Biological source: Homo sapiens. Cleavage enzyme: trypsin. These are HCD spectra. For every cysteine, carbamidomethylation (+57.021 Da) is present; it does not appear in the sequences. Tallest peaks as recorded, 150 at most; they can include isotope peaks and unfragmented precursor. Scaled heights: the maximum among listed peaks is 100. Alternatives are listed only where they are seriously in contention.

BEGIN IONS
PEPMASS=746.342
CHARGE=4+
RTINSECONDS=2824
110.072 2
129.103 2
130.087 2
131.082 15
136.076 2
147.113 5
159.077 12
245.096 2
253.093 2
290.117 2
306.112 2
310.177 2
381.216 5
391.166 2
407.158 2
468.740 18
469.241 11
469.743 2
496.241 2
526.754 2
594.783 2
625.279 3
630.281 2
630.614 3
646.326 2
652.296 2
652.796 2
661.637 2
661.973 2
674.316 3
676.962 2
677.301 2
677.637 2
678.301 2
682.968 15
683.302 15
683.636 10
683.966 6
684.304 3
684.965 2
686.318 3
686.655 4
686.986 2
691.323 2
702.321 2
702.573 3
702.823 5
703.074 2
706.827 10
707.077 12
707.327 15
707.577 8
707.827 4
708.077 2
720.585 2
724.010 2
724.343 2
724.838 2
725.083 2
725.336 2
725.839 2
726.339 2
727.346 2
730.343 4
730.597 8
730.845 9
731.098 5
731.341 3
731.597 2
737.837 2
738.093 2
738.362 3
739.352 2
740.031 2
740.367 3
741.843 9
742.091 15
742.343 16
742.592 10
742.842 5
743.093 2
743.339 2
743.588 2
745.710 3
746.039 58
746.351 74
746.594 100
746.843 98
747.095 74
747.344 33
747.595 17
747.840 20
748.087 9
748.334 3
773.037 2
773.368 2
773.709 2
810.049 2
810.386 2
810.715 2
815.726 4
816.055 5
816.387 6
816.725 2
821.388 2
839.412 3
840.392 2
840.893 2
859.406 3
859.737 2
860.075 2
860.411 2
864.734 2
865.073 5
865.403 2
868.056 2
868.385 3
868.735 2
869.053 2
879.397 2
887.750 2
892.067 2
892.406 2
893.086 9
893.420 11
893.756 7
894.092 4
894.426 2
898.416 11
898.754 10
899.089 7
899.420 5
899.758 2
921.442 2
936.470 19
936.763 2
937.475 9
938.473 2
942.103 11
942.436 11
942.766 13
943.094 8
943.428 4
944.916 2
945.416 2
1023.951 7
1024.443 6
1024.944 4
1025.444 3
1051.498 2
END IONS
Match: SAM[Oxidation]TMQFISHRFPEDHDPTIEDAYK
Estimated confidence: 55%
Lower-ranked matches: SAMTM[Oxidation]QFISHRFPEDHDPTIEDAYK (45%)
The doubt is over which residue is modified.
From protein: GTP-binding protein Rit1 (RIT1, Q92963)
Taxon: Homo sapiens
Fragment matches, assuming the first:
| m/z | ion |
|---|---|
| 147.113 | y1 +K |
| 310.177 | y2 +Y |
| 381.216 | y3 +A |
| 496.241 | y4 +D |
| 625.279 | y5 +E |
| 738.362 | y6 +I |
| 839.412 | y7 +T |
| 936.470 | y8 +P |
| 468.740 | y8²⁺ |
| 1051.498 | y9 +D |
| 594.783 | y10²⁺ +H |
| 652.296 | y11²⁺ +D |
| 686.318 | y17³⁺ |
| 724.010 | y18³⁺ +I |
| 773.037 | y19³⁺ +F |
| 815.726 | y20³⁺ +Q |
| 859.406 | y21³⁺ +M |
| 893.086 | y22³⁺ +T |
| 942.103 | y23³⁺ +M[Oxidation] |
| 706.827 | y23⁴⁺ |
| 159.077 | b2 +SA |
| 306.112 | b3 +M[Oxidation] |
| 407.158 | b4 +T |
| 727.346 | b12²⁺ |
| 840.392 | b14²⁺ +PE |
| 1023.951 | b17²⁺ +DHD |
| 682.968 | b17³⁺ |
| 868.056 | b22³⁺ |
| 129.103 | y1-H2O |
| 130.087 | y1-NH3 |
| 131.082 | a2 |
| 730.343 | p-CH4SO⁴⁺ |
| 741.843 | p-H2O⁴⁺ |
| 742.091 | p-NH3⁴⁺ |
| 253.093 | internal DH |
| 110.072 | Imm-H |
| 136.076 | Imm-Y |
| 469.241 | y8²⁺ isotope |
| 469.743 | y8²⁺ 2nd isotope |
| 652.796 | y11²⁺ isotope |
| 683.302 | b17³⁺ isotope |
| 683.636 | b17³⁺ 2nd isotope |
| 683.966 | b17³⁺ 3rd isotope |
| 686.655 | y17³⁺ isotope |
| 686.986 | y17³⁺ 2nd isotope |
| 707.077 | y23⁴⁺ isotope |
| 707.327 | y23⁴⁺ 2nd isotope |
| 707.577 | y23⁴⁺ 3rd isotope |
| 724.343 | y18³⁺ isotope |
| 730.597 | p-CH4SO⁴⁺ isotope |
| 730.845 | p-CH4SO⁴⁺ 2nd isotope |
| 731.098 | p-CH4SO⁴⁺ 3rd isotope |
| 742.343 | p-NH3⁴⁺ isotope |
| 742.592 | p-NH3⁴⁺ 2nd isotope |
| 742.842 | p-NH3⁴⁺ 3rd isotope |
| 773.368 | y19³⁺ isotope |
| 773.709 | y19³⁺ 2nd isotope |
| 816.055 | y20³⁺ isotope |
| 816.387 | y20³⁺ 2nd isotope |
| 816.725 | y20³⁺ 3rd isotope |
| 840.893 | b14²⁺ isotope |
| 859.737 | y21³⁺ isotope |
| 860.075 | y21³⁺ 2nd isotope |
| 860.411 | y21³⁺ 3rd isotope |
| 868.385 | b22³⁺ isotope |
| 893.420 | y22³⁺ isotope |
| 893.756 | y22³⁺ 2nd isotope |
| 894.092 | y22³⁺ 3rd isotope |
| 937.475 | y8 isotope |
| 938.473 | y8 2nd isotope |
| 942.436 | y23³⁺ isotope |
| 942.766 | y23³⁺ 2nd isotope |
| 943.094 | y23³⁺ 3rd isotope |